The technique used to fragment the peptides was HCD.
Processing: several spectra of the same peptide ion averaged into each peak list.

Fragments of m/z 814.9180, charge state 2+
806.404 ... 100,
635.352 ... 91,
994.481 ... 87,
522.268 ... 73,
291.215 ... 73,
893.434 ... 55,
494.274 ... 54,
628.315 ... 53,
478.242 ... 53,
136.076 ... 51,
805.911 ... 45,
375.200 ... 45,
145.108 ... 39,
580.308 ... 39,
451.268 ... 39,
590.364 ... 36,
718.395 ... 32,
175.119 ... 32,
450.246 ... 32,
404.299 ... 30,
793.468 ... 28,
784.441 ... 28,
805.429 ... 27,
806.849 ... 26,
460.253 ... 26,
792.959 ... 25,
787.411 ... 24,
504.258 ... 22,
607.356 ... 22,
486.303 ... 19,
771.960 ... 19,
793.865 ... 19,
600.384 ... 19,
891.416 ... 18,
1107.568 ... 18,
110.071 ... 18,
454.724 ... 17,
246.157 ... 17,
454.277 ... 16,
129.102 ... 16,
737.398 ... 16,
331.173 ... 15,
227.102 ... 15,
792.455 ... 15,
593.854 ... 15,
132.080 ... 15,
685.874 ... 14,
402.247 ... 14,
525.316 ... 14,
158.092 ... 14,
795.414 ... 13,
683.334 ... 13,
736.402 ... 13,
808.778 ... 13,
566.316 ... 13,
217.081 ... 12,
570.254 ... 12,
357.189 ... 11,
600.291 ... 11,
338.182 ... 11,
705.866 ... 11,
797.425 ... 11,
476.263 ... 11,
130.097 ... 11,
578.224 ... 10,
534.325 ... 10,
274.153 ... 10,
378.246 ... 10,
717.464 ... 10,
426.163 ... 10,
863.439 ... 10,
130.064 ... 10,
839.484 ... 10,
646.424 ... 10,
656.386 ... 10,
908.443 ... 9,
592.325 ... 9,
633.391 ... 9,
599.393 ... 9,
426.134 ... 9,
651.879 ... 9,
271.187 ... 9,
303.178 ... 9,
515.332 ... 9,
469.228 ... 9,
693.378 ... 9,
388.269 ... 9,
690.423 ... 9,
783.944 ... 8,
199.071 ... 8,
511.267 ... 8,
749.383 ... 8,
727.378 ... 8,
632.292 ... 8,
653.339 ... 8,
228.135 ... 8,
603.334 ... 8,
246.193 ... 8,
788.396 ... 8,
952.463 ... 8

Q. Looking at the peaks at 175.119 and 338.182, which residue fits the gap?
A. Gap 163.063: tyrosine (Y), residue mass 163.063.

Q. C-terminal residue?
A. R (arginine).

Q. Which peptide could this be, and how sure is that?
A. [iTRAQ4plex]-ETFLTSPEELYR (prob. 99%)

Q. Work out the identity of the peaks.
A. y1 (175.119), y2 (338.182), y3 (451.268), y4 (580.308), y6 (806.404), y7 (893.434), y8 (994.481), y9 (1107.568), b1 (274.153), b2 (375.200), b3 (522.268), b4 (635.352), b5 (736.402), y1-NH3 (158.092), y6-H2O (788.396), b2-H2O (357.189), b3-H2O (504.258), b5-H2O (718.395), a1 (246.157), a3 (494.274), a4 (607.356), parent-H2O 2+ (805.911), int(PE) (227.102), int(PEEL) (469.228), int(PEELY) (632.292), imm. Y (136.076), tag ion (145.108)

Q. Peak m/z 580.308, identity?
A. The identity of the m/z 580.308 peak is y4: the last 4 residues (ELYR), charge 1+.